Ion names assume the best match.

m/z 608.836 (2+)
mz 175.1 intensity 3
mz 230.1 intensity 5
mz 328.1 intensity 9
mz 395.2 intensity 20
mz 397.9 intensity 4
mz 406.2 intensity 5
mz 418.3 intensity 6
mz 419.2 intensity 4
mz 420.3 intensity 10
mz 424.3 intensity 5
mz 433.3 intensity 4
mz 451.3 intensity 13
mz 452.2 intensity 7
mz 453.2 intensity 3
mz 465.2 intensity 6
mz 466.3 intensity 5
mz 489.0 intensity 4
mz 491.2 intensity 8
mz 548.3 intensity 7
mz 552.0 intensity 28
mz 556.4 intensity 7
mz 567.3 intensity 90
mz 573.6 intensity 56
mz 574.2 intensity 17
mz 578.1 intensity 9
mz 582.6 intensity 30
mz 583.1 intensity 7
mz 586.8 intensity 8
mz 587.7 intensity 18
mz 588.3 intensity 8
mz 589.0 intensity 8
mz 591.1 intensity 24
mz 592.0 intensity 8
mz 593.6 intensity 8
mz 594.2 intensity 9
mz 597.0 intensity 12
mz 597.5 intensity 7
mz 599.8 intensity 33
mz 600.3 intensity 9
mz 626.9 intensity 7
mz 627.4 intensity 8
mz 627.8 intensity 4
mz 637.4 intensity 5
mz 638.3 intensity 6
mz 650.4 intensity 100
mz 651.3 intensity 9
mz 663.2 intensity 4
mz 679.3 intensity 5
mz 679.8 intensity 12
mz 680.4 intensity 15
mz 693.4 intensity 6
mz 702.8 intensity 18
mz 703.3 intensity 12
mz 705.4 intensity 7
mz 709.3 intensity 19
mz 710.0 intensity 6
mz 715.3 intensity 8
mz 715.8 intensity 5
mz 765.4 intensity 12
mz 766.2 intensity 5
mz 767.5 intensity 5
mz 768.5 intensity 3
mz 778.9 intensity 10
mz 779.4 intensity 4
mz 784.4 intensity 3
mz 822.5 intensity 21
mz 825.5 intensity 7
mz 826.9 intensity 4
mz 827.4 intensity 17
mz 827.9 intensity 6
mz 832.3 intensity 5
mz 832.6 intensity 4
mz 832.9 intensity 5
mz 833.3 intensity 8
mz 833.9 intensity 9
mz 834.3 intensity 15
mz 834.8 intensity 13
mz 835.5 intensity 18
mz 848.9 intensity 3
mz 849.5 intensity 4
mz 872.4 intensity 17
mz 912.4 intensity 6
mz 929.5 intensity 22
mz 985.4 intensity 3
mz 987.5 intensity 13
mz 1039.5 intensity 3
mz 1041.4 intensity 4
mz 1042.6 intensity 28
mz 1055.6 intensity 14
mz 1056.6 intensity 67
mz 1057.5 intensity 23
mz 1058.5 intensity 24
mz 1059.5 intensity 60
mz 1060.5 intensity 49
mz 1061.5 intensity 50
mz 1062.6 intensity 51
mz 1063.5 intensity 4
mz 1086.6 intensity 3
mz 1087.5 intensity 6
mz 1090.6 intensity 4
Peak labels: 175.1: y1 | 650.4: y6 | 765.4: y7 | 567.3: b2 | 638.3: b3 | 709.3: b4 | 872.4: b5 | 929.5: b6 | 1042.6: b7 | 424.3: a1 | 599.8: prec-H2O^2 | 651.3: y6+i | 766.2: y7+i
Peptide: (+304.21)-FDAAYGLR (99%)
Formula: C50[13C]7H86N12[15N]2O15 | Calculated mass: 1215.6573 Da | Protein: Uncharacterized protein (KY5_6373, A0A291QI48) | Organism: Streptomyces formicae | Precursor neutral mass: 1215.657 Da | Order taken from the database: none

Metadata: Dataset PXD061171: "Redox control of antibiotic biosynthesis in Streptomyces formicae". Origin (species): Streptomyces formicae. Sample details: material: whole-cell biomass; medium: SFM agar; time: 5 days growth. Protease used: trypsin. The mass spectrometer used was Orbitrap Eclipse, with CID as the fragmentation method. Fragment tolerance: 0.5 m/z.